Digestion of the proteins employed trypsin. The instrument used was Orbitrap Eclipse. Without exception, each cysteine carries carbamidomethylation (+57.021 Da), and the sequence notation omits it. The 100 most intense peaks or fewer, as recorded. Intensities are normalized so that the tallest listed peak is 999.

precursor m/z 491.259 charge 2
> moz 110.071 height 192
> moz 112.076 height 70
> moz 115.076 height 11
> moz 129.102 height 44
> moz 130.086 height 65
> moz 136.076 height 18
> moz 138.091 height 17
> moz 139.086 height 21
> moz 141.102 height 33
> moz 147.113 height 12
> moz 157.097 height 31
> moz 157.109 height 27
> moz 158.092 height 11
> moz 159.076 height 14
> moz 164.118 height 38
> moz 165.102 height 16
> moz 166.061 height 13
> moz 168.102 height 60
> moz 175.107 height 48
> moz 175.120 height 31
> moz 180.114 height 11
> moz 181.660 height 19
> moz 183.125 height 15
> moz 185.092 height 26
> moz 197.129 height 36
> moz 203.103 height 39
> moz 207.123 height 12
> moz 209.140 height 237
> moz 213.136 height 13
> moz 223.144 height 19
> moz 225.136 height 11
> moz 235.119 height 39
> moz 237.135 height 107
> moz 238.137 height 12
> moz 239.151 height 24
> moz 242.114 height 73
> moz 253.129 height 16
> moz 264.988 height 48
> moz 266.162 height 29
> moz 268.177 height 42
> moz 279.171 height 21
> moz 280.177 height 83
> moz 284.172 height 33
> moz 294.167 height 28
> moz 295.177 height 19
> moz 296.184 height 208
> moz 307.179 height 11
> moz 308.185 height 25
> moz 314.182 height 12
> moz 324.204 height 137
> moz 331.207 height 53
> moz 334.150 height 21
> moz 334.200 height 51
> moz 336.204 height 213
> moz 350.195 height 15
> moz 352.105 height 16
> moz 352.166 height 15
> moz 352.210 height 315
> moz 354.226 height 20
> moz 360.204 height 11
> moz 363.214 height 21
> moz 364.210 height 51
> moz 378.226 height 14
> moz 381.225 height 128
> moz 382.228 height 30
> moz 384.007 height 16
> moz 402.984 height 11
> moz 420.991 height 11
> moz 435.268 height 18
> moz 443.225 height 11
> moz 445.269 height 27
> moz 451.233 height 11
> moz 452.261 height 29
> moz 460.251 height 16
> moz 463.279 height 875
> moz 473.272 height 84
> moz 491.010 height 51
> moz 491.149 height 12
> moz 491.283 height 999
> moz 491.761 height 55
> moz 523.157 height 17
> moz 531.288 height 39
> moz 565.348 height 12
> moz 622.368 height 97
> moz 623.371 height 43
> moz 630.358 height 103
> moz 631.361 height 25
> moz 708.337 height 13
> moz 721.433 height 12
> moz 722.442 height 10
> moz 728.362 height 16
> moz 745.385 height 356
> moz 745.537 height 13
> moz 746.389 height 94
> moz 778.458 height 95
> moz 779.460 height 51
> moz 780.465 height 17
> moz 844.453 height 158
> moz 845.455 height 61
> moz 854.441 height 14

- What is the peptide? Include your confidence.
    HVDVAEGVR (confidence 0.99)

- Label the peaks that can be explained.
  175.120,y1
331.207,y3
460.251,y4
531.288,y5
630.358,y6
745.385,y7
844.453,y8
237.135,b2
352.166,b3
451.233,b4
708.337,b7
157.109,y1-H2O
158.092,y1-NH3
314.182,y3-NH3
443.225,y4-NH3
728.362,y7-NH3
334.150,b3-H2O
209.140,a2
110.071,immonium H
238.137,b2 13C
631.361,y6 13C
746.389,y7 13C
845.455,y8 13C
Probably co-isolated: TTGVGLAPHK (2+, m/z 490.78): y1 147.113, b2 203.103, y2 284.172, y3 381.225, y4 452.261, y5 565.348, y6 622.368, y7 721.433, y8 778.458